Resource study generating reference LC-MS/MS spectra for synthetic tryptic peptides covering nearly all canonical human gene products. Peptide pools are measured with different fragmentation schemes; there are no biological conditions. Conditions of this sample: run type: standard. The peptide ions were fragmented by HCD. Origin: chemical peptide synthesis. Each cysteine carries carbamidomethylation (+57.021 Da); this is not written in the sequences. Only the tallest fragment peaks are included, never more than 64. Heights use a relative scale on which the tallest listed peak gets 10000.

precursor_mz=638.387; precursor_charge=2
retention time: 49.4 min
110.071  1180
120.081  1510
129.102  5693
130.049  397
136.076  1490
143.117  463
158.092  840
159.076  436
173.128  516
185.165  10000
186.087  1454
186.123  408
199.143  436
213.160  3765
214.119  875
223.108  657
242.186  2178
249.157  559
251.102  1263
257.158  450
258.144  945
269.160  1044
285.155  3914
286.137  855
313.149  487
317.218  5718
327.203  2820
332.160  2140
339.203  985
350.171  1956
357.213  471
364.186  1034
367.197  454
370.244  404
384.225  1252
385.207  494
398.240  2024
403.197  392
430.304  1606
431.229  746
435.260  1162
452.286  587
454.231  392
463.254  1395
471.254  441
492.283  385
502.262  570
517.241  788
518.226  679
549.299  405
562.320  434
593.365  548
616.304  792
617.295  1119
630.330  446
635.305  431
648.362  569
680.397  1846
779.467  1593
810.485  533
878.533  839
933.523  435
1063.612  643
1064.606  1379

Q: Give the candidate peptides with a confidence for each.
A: IVNAVVSYIKGI - 99%

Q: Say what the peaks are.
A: 136.076: immonium Y, 185.165: a2, 213.160: b2, 285.155: int. VNA, 317.218: y3, 327.203: b3, 332.160: int. VSY-H2O, 350.171: int. VSY, 357.213: int. AVVS, 364.186: int. SYI, 370.244: a4, 384.225: int. VNAV, 398.240: b4, 430.304: y4, 463.254: int. VSYI, 492.283: int. SYIK, 593.365: y5, 680.397: y6, 779.467: y7, 878.533: y8, 1063.612: y10

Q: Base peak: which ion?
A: The identity of the m/z 185.165 peak is a2: the first 2 residues (IV), charge 1+, minus CO.

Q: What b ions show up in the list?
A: b2, b3 and b4.

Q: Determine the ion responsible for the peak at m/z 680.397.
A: The ion at m/z 680.397 is y6, corresponding to the last 6 residues (SYIKGI), charge 1+.

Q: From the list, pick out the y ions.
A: y3, y4, y5, y6, y7, y8 and y10.